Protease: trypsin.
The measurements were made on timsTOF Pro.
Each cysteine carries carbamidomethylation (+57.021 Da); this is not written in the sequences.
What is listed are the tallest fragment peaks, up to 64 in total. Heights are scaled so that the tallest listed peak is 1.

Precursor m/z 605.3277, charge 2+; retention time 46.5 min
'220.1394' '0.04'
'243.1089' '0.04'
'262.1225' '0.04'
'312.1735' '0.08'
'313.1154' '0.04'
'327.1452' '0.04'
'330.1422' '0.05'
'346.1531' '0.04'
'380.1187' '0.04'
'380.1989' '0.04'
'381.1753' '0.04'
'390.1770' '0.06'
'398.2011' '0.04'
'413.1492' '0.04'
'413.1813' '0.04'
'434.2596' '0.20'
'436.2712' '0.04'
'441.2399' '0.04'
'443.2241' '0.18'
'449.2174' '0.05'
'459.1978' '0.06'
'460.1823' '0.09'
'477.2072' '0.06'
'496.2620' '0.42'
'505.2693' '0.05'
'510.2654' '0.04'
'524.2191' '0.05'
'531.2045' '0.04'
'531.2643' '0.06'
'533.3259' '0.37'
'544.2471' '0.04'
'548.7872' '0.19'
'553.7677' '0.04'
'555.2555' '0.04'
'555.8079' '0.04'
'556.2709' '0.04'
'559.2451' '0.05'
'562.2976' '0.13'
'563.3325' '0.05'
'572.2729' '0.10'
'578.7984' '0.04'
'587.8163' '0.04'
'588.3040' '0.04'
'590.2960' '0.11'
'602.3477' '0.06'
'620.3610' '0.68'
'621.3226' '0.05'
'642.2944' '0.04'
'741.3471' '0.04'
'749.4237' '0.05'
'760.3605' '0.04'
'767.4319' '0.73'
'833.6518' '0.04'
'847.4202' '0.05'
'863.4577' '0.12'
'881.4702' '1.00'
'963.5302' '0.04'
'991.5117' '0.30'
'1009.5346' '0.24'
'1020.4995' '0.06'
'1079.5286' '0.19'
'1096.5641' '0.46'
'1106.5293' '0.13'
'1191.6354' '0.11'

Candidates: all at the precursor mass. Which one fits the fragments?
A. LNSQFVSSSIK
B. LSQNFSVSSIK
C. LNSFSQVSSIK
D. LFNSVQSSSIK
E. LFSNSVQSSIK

Answer: B
Per candidate, the matched b and y ions number 7 for A, 12 for B, 4 for C, 3 for D and 3 for E.

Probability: 99%
What each peak is: internal QN = 243.1089, internal SQN = 330.1422, internal QNF = 390.1770, y4 = 434.2596, y8(2+) = 441.2399, b4 = 443.2241, internal SQNF = 477.2072, y9-H2O(2+) = 496.2620, y9(2+) = 505.2693, y5 = 533.3259, y10(2+) = 548.7872, a5 = 562.2976, b5-H2O = 572.2729, b5 = 590.2960, y6-H2O = 602.3477, y6 = 620.3610, y7-H2O = 749.4237, y7 = 767.4319, y8-H2O = 863.4577, y8 = 881.4702, y9-H2O = 991.5117, y9 = 1009.5346, y10-NH3 = 1079.5286, y10 = 1096.5641